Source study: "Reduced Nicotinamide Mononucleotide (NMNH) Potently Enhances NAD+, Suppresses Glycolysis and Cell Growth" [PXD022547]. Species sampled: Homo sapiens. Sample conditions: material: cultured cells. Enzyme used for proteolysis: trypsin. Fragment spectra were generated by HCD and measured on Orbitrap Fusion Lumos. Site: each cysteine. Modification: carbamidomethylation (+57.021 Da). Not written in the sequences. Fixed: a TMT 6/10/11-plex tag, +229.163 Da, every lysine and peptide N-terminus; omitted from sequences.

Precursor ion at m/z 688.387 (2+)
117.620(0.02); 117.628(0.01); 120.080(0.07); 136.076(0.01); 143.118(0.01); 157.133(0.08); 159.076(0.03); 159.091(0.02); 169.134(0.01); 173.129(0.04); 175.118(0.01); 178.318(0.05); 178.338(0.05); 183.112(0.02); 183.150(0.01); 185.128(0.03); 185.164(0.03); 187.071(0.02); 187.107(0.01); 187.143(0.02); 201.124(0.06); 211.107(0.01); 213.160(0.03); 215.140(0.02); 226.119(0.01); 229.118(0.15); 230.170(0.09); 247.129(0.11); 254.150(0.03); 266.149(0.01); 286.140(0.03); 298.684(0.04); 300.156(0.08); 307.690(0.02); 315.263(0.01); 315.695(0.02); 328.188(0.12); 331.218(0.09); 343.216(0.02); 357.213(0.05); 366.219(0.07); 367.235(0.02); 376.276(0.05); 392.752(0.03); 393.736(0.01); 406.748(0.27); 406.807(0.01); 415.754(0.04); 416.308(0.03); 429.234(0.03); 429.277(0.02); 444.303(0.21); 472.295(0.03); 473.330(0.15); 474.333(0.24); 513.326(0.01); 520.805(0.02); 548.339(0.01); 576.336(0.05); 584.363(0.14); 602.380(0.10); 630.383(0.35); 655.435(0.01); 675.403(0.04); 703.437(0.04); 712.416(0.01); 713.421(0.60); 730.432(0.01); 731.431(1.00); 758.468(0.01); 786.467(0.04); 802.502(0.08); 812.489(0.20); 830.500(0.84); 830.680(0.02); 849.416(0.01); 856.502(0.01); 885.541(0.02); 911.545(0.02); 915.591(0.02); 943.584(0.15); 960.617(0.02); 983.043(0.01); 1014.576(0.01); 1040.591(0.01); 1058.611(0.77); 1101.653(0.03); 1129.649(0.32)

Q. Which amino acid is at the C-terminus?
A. Aspartate (D).

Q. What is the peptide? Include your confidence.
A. TLWTVLDAID - 99%

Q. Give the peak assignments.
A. 157.133 -> internal-AI-CO, 159.076 -> internal-DA-CO, 159.091 -> W immonium, 173.129 -> internal-TV-CO, 183.112 -> internal-TV-H2O, 185.128 -> internal-AI, 185.164 -> internal-VL-CO, 187.071 -> internal-DA, 201.124 -> internal-TV, 213.160 -> internal-VL, 229.118 -> y(2)-H2O+, 230.170 -> tag ion, 247.129 -> y(2)+, 300.156 -> y(3)-H2O+, 328.188 -> internal-VLD, 331.218 -> b(1)+, 416.308 -> a(2)+, 429.234 -> internal-TVLD, 444.303 -> b(2)+, 630.383 -> b(3)+, 703.437 -> a(4)+, 713.421 -> b(4)-H2O+, 731.431 -> b(4)+, 802.502 -> a(5)+, 812.489 -> b(5)-H2O+, 830.500 -> b(5)+, 915.591 -> a(6)+, 943.584 -> b(6)+, 1058.611 -> b(7)+, 1101.653 -> a(8)+, 1129.649 -> b(8)+